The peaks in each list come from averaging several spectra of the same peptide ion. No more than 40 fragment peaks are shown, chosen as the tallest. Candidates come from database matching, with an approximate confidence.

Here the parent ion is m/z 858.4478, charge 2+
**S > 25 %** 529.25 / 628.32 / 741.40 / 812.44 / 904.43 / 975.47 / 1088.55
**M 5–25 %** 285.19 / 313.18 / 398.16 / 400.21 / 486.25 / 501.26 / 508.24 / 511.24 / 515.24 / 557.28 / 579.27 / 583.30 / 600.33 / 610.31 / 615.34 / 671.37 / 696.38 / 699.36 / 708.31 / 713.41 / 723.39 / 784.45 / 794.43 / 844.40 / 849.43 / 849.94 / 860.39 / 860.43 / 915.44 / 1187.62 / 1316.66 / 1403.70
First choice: AAGLSEVLAPVEATMEK
Certainty: 99%
Theoretical neutral mass: 1714.8811 Da
Matched intensity: 83%
Cleavages seen: 9 of 16
What each peak is: y4 508.24, y5 579.27, y6 708.31, y8 904.43, y9 975.47, y10 1088.55, y11 1187.62, y12 1316.66, y13 1403.70, b4 313.18, b5 400.21, b6 529.25, b7 628.32, b8 741.40, b9 812.44, b6-18 511.24, b7-18 610.31, b8-18 723.39, b9-18 794.43, a4 285.19, a6 501.26, a7 600.33, a8 713.41, a9 784.45, precursor-18^2+ 849.43, precursor-18^2+ isotope 849.94

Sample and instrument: Source organism: Zea mays. Precursors were fragmented using CID.